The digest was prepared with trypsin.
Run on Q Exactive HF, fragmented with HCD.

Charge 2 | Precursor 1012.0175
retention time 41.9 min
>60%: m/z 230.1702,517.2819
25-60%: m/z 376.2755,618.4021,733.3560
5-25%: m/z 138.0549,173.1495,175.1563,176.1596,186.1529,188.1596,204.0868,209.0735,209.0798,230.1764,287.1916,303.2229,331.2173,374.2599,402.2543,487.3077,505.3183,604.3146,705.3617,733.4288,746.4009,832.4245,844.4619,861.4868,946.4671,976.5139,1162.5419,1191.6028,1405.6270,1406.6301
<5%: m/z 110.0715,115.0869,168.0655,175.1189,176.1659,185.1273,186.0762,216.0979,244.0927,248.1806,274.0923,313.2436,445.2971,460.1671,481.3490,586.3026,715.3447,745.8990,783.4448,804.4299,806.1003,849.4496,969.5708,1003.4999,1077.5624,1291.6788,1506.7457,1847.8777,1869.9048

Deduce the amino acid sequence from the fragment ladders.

The precursor's neutral mass is 2022.020 Da, given m/z 1012.0175 and charge 2+.

From the C-terminus, the y series, with water plus one proton (19.018) as its origin:
y1 376.2755: +357.2577 = K(+229.16)
y2 505.3183: +129.0428 = E
y3 618.4021: +113.0838 = L/I
y4 733.4288: +115.0267 = D
y5 861.4868: +128.0580 = Q
y6 976.5139: +115.0271 = D
y7 1077.5624: +101.0485 = T
y8 1191.6028: +114.0404 = N
y ion 1506.7457: +315.1429 = an open gap
Last y -> MH+ (whole peptide): 516.28 = maybe T + W, after taking off the terminal +229.16; order not shown

b series, reading in from the N-terminus, initial value a proton (1.007):
b1 331.2173: +330.2100 = T with the terminal +229.16
b2 402.2543: +71.0370 = A
b3 517.2819: +115.0276 = D
b4 604.3146: +87.0327 = S
b5 733.3560: +129.0414 = E
b6 832.4245: +99.0685 = V
b7 946.4671: +114.0426 = N
b9 1162.5419: +216.0748 = maybe D + T, or E + S; order not shown
b11 1405.6270: +243.0851 = maybe D + Q, or E + N, or G + W; order not shown
Taking water and the last b ion from MH+ leaves 599.39 = an open gap

We match the spectrum to (tmt)-TADSEVNTDQDIEK(tmt), calculated mass 2022.016 Da. These steps cannot tell L from I.

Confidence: 99%
Annotation:
- 376.2755: y1
- 505.3183: y2
- 618.4021: y3
- 733.4288: y4
- 861.4868: y5
- 976.5139: y6
- 1077.5624: y7
- 1191.6028: y8
- 1506.7457: y11
- 331.2173: b1
- 402.2543: b2
- 517.2819: b3
- 604.3146: b4
- 733.3560: b5
- 832.4245: b6
- 946.4671: b7
- 1162.5419: b9
- 1405.6270: b11
- 487.3077: y2-H2O
- 844.4619: y5-NH3
- 586.3026: b4-H2O
- 715.3447: b5-H2O
- 303.2229: a1
- 374.2599: a2
- 705.3617: a5
- 804.4299: a6
- 1003.4999: parent-NH3++
- 216.0979: int NT
- 244.0927: int DQ
- 460.1671: int TDQD
- 230.1702: cleaved tag
- 1406.6301: b11 isotope